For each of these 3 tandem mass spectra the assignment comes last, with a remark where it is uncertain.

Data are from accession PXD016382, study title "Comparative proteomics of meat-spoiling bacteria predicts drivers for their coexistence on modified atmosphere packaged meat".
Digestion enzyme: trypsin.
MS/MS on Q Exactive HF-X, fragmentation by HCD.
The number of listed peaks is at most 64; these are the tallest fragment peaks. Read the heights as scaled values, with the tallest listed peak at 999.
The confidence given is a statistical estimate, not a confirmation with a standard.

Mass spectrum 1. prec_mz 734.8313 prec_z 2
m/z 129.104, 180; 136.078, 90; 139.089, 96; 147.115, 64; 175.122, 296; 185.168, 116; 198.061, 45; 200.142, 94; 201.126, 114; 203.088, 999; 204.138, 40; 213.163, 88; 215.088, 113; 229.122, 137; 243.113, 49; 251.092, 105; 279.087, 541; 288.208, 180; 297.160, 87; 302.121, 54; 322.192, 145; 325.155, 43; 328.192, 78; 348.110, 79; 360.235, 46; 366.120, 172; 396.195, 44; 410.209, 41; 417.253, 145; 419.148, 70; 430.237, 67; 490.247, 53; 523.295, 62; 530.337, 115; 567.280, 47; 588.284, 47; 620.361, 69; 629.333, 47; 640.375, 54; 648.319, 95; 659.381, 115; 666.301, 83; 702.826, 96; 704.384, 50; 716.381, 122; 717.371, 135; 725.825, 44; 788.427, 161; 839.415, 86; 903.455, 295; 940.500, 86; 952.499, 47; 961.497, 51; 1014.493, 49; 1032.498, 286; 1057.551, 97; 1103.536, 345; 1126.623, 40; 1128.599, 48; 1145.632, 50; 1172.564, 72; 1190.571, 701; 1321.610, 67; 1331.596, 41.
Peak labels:
y1+ +R	175.122
y2+ +L	288.208
y3+ +E	417.253
y4+ +I	530.337
y5+ +E	659.381
y6+ +E	788.427
y7+ +D	903.455
y8+ +E	1032.498
y9+ +A	1103.536
y10+ +S	1190.571
y11+ +M	1321.610
b2+ +M[Oxidation]M	279.087
b3+ +S	366.120
y8-H2O+	1014.493
y10-H2O+	1172.564
b2-CH4SO+	215.088
b3-CH4SO+	302.121
b3-H2O+	348.110
b4-H2O+	419.148
a2+	251.092
p-CH4SO++	702.826
p-H2O++	725.825
Suggested sequence: M[Oxidation]MSAEDEEIELR (likely) / MM[Oxidation]SAEDEEIELR (long shot)

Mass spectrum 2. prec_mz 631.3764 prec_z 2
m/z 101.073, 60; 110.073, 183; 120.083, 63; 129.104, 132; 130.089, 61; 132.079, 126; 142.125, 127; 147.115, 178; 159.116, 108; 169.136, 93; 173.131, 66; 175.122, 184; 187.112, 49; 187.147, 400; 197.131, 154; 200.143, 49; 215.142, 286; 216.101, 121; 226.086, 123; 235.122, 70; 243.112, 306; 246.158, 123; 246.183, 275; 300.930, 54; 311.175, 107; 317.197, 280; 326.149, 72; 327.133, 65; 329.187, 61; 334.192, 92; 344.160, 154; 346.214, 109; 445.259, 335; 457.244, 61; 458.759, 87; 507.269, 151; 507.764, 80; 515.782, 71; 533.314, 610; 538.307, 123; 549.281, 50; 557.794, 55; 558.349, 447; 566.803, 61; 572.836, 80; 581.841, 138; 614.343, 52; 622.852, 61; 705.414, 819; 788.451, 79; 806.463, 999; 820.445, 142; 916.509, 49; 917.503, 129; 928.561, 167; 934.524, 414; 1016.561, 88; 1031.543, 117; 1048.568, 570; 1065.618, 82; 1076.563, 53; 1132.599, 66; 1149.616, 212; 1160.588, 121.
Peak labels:
y1+ +K	147.115
y2+ +V	246.183
y10+	928.561
y11+ +H	1065.618
y11++	533.314
y12++ +P	581.841
b2+ +VP	197.131
b3+ +H	334.192
b9+	788.451
b11+ +LD	1016.561
y1-H2O+	129.104
y1-NH3+	130.089
y12-H2O++	572.836
a2+	169.136
immonium H	110.073
Suggested sequence: VPHGGGGIILDVK (near certain)
Likely co-fragmented peptide: ITNQTFLQAAR, 2+, precursor 631.86. Ions: y1+ 175.122, b2+ 215.142, y2+ 246.158, y3+ 317.197, b3+ 329.187, y4+ 445.259, b4+ 457.244, y6+ 705.414, y7+ 806.463, y8+ 934.524, y9+ 1048.568, y10+ 1149.616

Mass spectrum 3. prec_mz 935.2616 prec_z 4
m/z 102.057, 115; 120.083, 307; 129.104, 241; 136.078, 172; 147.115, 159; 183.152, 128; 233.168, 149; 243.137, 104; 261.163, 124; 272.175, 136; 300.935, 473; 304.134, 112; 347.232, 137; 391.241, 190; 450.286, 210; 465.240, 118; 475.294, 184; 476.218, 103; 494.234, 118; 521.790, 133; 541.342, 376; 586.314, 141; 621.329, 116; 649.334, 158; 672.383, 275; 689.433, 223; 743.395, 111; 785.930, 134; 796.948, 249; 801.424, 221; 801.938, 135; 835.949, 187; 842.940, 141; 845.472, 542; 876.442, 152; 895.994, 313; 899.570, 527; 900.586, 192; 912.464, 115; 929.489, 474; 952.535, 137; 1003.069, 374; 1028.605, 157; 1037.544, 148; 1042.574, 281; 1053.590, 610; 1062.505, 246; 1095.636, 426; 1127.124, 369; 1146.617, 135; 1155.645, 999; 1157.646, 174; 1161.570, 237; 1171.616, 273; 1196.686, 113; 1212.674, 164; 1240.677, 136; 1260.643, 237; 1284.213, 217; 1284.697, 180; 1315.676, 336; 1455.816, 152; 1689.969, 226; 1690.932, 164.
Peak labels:
y1+ +K	147.115
y3+ +SI	347.232
y4+ +Q	475.294
y6+ +TI	689.433
y8+ +PI	899.570
y8++	450.286
y9+ +E	1028.605
y10+ +E	1157.646
y14+	1455.816
y15++ +H	796.948
y16++ +P	845.472
y17++ +T	895.994
y18++ +L	952.535
y19++ +T	1003.069
y20++ +T	1053.590
y21++ +F	1127.124
y22++ +G	1155.645
y24++ +GL	1240.677
y25++ +S	1284.213
b5+	541.342
b6+ +M	672.383
b7+ +E	801.424
b8+ +Q	929.489
b8++	465.240
b9+ +L	1042.574
b9++	521.790
b10+ +E	1171.616
b10++	586.314
b12+ +SG	1315.676
b14++ +LG	743.395
y1-H2O+	129.104
y22-H2O++	1146.617
b8-NH3+	912.464
b12-H2O++	649.334
int. LE	243.137
immonium E	102.057
immonium F	120.083
Suggested sequence: KLDAIMEQLESGLGFTTLTPHGGALEEPITIQSIK (near certain)